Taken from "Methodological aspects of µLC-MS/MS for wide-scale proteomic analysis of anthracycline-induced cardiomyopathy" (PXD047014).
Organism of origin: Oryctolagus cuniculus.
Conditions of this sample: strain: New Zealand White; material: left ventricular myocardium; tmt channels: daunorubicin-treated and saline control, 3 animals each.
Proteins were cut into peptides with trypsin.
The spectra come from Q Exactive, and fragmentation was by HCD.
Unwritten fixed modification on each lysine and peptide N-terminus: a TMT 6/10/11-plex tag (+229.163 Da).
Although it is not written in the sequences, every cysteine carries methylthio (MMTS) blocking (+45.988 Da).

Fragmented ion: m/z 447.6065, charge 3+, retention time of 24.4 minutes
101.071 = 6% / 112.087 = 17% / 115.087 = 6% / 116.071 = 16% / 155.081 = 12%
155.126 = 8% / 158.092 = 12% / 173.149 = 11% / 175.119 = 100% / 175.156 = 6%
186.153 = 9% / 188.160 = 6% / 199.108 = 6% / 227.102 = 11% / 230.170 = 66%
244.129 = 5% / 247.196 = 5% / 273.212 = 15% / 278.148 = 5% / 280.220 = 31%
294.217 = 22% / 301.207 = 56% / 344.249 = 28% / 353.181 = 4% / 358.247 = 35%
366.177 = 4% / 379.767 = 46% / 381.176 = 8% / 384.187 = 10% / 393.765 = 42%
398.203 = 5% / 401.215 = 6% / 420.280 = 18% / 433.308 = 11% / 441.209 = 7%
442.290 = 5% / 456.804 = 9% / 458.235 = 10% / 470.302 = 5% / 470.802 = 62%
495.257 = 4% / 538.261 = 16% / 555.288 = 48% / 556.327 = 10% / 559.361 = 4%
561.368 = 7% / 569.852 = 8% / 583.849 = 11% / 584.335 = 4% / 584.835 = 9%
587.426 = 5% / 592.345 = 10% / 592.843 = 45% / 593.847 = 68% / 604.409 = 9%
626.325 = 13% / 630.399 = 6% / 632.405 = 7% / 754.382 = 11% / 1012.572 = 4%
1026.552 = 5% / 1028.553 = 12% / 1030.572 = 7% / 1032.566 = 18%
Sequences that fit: {"KQAPGPER": "99%"}
Modified residues: only the fixed ones
Mass error: -0.1 ppm
Explained intensity: 47%
Backbone bonds with an ion: 6 of 7
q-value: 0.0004
Protein's organism: Oryctolagus cuniculus
Precursor neutral mass: 1339.798 Da
Stretches of unproven order: P6-E7
Fragment ions:
101.071 = 6% "imm Q" / 112.087 = 17% "imm R-NH3" / 115.087 = 6% "none" / 116.071 = 16% "none" / 155.081 = 12% "none"
155.126 = 8% "none" / 158.092 = 12% "y1-NH3+" / 173.149 = 11% "none" / 175.119 = 100% "y1+" / 175.156 = 6% "none"
186.153 = 9% "none" / 188.160 = 6% "none" / 199.108 = 6% "none" / 227.102 = 11% "none" / 230.170 = 66% "intact tag"
244.129 = 5% "none" / 247.196 = 5% "none" / 273.212 = 15% "none" / 278.148 = 5% "y5++" / 280.220 = 31% "none"
294.217 = 22% "b1++" / 301.207 = 56% "none" / 344.249 = 28% "none" / 353.181 = 4% "none" / 358.247 = 35% "b2++"
366.177 = 4% "none" / 379.767 = 46% "none" / 381.176 = 8% "internal PGPE" / 384.187 = 10% "y3-NH3+" / 393.765 = 42% "b3++"
398.203 = 5% "none" / 401.215 = 6% "y3+" / 420.280 = 18% "none" / 433.308 = 11% "none" / 441.209 = 7% "y4-NH3+"
442.290 = 5% "b4++" / 456.804 = 9% "none" / 458.235 = 10% "y4+" / 470.302 = 5% "none" / 470.802 = 62% "b5++"
495.257 = 4% "none" / 538.261 = 16% "y5-NH3+" / 555.288 = 48% "y5+" / 556.327 = 10% "none" / 559.361 = 4% "none"
561.368 = 7% "none" / 569.852 = 8% "none" / 583.849 = 11% "b7++" / 584.335 = 4% "none" / 584.835 = 9% "none"
587.426 = 5% "b1+" / 592.345 = 10% "none" / 592.843 = 45% "none" / 593.847 = 68% "none" / 604.409 = 9% "none"
626.325 = 13% "y6+" / 630.399 = 6% "none" / 632.405 = 7% "none" / 754.382 = 11% "y7+" / 1012.572 = 4% "none"
1026.552 = 5% "none" / 1028.553 = 12% "none" / 1030.572 = 7% "none" / 1032.566 = 18% "none"